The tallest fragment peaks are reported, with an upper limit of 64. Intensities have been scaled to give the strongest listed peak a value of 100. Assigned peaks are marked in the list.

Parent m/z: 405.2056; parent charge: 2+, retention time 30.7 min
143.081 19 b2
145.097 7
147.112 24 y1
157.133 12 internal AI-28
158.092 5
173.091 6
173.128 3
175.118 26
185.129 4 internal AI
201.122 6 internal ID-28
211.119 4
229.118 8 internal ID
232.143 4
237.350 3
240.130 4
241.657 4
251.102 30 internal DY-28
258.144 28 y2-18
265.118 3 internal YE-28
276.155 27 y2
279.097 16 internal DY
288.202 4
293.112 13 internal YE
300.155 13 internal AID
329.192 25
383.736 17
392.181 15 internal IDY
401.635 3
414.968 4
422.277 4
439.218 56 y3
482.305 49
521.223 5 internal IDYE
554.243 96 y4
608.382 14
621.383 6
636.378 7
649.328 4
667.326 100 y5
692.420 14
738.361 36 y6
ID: AAIDYEK
Est. probability: 99%
Modifications: none; Formula: C36H56N8O13; Calculated monoisotopic mass: 808.3967 Da; Precursor mass error: -0.0 ppm; Bonds covered: 6 of 6

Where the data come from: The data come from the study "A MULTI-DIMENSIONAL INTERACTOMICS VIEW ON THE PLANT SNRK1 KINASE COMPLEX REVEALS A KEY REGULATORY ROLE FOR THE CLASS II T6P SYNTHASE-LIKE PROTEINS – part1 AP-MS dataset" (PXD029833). Sample species: Arabidopsis thaliana. Protease: trypsin.